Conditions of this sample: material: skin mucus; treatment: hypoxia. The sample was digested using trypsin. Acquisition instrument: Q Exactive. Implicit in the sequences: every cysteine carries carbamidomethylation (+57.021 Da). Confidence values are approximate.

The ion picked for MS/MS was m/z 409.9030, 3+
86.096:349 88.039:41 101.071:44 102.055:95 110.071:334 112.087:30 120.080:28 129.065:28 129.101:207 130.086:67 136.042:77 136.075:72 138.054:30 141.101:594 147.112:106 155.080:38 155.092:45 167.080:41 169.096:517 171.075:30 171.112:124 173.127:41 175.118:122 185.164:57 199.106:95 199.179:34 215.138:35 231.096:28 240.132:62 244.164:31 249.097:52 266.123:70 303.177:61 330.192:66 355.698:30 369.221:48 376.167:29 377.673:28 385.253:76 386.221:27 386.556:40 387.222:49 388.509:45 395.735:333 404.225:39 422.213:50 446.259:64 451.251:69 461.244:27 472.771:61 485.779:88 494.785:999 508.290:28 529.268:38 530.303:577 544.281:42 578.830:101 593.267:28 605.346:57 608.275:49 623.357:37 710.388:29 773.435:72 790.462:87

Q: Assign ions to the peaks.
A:
* 175.118 = y1
* 369.221 = y3
* 790.462 = y7
* 395.735 = y7^2+
* 446.259 = y8^2+
* 494.785 = y9^2+
* 330.192 = y9^3+
* 530.303 = y10^2+
* 578.830 = y11^2+
* 386.221 = y11^3+
* 169.096 = b2
* 240.132 = b3
* 508.290 = y4-NH3
* 605.346 = y5-NH3
* 303.177 = y5-NH3^2+
* 773.435 = y7-NH3
* 387.222 = y7-NH3^2+
* 485.779 = y9-H2O^2+
* 141.101 = a2
* 404.225 = parent-NH3^3+
* 171.112 = int(PT-CO)
* 199.106 = int(PT)
* 112.087 = immonium R-NH3

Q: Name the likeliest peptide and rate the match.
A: APAPTPAPRPPR [confident, 99%]